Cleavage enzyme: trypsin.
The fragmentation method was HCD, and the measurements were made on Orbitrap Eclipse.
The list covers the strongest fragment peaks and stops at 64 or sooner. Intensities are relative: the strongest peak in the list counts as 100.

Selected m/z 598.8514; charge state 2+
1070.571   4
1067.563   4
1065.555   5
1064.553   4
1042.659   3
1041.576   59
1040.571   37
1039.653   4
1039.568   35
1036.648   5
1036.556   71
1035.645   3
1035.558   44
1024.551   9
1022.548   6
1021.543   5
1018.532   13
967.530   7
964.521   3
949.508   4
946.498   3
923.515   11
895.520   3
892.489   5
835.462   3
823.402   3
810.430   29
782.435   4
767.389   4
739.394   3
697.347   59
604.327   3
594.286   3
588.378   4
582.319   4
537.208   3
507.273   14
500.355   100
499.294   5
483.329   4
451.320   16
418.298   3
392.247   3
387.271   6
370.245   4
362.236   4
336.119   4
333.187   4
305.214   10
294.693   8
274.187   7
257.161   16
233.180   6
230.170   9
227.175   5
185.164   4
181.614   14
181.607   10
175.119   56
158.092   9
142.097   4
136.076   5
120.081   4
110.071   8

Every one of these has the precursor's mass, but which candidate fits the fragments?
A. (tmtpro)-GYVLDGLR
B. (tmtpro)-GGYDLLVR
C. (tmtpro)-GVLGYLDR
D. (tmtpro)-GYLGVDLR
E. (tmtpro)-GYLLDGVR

Choose B, (tmtpro)-GGYDLLVR.

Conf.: secure
Labelled peaks: y(1) = 175.12, y(2) = 274.19, y(3) = 387.27, y(4) = 500.36, y(7) = 835.46, b(1) = 362.24, b(3) = 582.32, b(4) = 697.35, b(5) = 810.43, b(6) = 923.52, y(1)-17 = 158.09, y(2)-17 = 257.16, y(3)-17 = 370.25, y(4)-17 = 483.33, a(5) = 782.44, a(6) = 895.52, internal GYD = 336.12, immonium Y = 136.08, intact tag = 305.21